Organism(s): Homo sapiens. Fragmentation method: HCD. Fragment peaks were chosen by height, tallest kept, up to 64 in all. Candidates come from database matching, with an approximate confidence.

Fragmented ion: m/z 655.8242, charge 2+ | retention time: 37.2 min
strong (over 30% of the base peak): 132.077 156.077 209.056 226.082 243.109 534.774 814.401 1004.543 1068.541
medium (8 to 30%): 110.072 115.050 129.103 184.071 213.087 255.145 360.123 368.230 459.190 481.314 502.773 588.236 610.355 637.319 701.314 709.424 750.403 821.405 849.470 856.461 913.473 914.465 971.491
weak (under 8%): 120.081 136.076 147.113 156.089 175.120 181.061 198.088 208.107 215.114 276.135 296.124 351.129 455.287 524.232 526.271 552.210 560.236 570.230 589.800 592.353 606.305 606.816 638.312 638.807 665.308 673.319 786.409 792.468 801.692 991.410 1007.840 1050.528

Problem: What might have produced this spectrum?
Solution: NQPDM[+15.9949]VELLVH
Reliability: 99%

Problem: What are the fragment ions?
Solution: 110.072 is immonium H; 156.077 is y1; 213.087 is PD internal; 215.114 is a2; 226.082 is b2-NH3; 243.109 is b2; 255.145 is y2; 360.123 is PDM[+15.9949] internal; 368.230 is y3; 455.287 is VELL internal; 459.190 is PDM[+15.9949]V internal; 481.314 is y4; 502.773 is y9-CH4SO 2+; 534.774 is y9 2+; 588.236 is PDM[+15.9949]VE internal; 589.800 is y10-H2O 2+; 610.355 is y5; 701.314 is PDM[+15.9949]VEL internal; 709.424 is y6; 856.461 is y7; 971.491 is y8; 1004.543 is y9-CH4SO; 1050.528 is y9-H2O; 1068.541 is y9

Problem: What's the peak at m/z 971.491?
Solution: At m/z 971.491 the ion is y8, which denotes the last 8 residues (DMVELLVH), charge 1+.